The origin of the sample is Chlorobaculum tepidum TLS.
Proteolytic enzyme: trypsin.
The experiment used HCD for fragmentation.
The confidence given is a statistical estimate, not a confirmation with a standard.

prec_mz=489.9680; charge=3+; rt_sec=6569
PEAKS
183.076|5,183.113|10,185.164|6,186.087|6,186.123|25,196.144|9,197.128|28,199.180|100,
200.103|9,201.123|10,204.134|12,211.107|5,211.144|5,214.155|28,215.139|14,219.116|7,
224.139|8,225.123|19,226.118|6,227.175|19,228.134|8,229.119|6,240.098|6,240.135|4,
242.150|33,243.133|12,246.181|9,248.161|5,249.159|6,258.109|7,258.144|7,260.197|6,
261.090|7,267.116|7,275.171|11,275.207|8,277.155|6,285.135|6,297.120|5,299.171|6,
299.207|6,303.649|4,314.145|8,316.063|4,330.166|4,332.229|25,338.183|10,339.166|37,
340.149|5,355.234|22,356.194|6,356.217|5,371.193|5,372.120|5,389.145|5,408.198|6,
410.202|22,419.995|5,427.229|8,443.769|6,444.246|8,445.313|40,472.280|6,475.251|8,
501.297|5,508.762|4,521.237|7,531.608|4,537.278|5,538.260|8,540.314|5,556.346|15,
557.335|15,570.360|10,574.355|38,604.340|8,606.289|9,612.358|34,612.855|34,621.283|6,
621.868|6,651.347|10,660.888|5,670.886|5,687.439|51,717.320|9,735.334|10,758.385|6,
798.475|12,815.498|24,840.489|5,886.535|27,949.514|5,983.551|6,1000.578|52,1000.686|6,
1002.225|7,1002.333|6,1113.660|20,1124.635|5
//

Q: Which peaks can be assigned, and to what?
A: 199.18 a2; 1000.58 y9; 687.44 y6; 445.31 y4; 574.36 y5; 612.86 y11-NH3++; 612.36 y11-H2O++; 242.15 internal IQ; 214.16 internal IQ-CO; 886.54 y8; 186.12 internal GK; 332.23 y3; 815.50 y7; 355.23 b3; 1113.66 y10; 225.12 internal IE-H2O; 227.18 b2; 556.35 y5-H2O; 557.34 y10++; 215.14 internal IE-CO; 243.13 internal IE; 798.48 y7-NH3; 200.10 internal AQ; 228.13 internal LN; 314.15 internal NAQ; 427.23 internal QLNA; 275.21 y2; 356.19 internal QLN; 983.55 y9-NH3; 186.09 internal NA; 299.17 internal LNA; 443.77 y8++; 299.21 internal LGK; 356.22 internal IEL; 371.19 internal QIE

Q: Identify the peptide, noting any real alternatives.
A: IIQLNAQIELGKK [0.99]

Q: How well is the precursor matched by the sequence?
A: Against the calculated m/z of 489.9680, the error is +0.1 ppm.

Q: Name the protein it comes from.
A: Transcriptional regulator (CT1571, Q8KC55), residues 242 to 254.